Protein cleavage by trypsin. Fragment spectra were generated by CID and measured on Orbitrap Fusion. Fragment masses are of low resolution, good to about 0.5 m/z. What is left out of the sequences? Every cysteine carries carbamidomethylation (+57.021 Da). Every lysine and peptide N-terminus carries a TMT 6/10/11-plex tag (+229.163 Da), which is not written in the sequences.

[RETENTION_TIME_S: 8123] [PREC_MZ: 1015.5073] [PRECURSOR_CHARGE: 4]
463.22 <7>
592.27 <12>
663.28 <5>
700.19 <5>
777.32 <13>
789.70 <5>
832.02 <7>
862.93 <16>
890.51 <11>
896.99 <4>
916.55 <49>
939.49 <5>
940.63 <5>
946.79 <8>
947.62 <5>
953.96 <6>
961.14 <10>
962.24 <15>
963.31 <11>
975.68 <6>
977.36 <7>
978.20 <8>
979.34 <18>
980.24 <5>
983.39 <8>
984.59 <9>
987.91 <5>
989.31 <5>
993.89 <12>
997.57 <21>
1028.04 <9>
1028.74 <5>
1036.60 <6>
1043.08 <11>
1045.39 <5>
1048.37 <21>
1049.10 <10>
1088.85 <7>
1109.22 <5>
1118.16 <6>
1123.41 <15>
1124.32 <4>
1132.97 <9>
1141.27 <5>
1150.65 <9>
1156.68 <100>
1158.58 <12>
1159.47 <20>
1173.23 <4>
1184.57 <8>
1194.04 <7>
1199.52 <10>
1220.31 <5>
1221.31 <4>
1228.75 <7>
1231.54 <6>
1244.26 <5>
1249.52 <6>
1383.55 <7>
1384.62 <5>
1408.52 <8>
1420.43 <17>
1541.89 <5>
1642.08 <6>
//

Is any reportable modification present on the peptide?
No modification to report.

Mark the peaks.
463.22 -> y2, 592.27 -> y3, 663.28 -> y4, 700.19 -> b4, 777.32 -> y5, 862.93 -> y11^2, 890.51 -> y6, 916.55 -> b6, 977.36 -> y7, 1141.27 -> y16^2, 1156.68 -> b28^3 or b8-NH3, 1158.58 -> y28^3, 1159.47 -> b20-H2O^2 or b20-NH3^2, 1184.57 -> y17^2, 1408.52 -> y22^2, 1420.43 -> b22^2, 1541.89 -> b24^2, 1642.08 -> b26^2

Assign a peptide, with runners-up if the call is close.
VEQNSEPCAGSSSESDLQTVFKNESLNAESK
Conf.: 99%
Runners-up: none

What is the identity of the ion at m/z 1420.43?
The signal at m/z 1420.43 corresponds to b22^2, namely the first 22 residues (VEQNSEPCAGSSSESDLQTVFK), charge 2+.

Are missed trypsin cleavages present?
1, C-terminal to K22.